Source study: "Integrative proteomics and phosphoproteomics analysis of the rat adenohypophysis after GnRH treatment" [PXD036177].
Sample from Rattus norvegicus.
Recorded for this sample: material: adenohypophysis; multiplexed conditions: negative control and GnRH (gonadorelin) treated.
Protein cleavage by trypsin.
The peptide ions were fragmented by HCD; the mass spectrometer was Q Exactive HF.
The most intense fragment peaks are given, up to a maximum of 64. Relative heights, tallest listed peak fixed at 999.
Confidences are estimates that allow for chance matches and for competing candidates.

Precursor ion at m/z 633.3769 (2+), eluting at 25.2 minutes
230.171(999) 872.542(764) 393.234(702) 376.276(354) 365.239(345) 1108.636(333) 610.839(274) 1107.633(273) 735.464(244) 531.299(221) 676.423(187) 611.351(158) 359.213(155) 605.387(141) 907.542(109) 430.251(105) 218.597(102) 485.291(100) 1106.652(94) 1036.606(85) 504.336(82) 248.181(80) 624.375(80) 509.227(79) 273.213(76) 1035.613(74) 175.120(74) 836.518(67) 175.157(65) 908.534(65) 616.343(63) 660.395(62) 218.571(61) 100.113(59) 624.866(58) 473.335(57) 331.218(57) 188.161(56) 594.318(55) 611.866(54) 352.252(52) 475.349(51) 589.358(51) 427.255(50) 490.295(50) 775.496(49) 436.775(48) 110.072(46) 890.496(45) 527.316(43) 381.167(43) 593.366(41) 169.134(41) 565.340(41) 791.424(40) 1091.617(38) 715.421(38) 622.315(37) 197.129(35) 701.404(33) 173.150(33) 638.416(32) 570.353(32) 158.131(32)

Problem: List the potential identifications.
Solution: {"[+229.1629]-EATPYVK[+229.1629]": "good"}

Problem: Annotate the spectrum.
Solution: 230.171 -> cleaved tag; 331.218 -> a1; 359.213 -> b1; 376.276 -> y1; 430.251 -> b2; 475.349 -> y2; 531.299 -> b3; 624.375 -> prec-H2O²⁺; 624.866 -> prec-NH3²⁺; 638.416 -> y3; 735.464 -> y4; 791.424 -> b5; 836.518 -> y5; 890.496 -> b6; 907.542 -> y6
Probably co-isolated: [+229.1629]-YPVATQK[+229.1629] [z=2] - 504.336 -> y2; 589.358 -> b3; 605.387 -> y3; 660.395 -> b4; 676.423 -> y4; 775.496 -> y5; 872.542 -> y6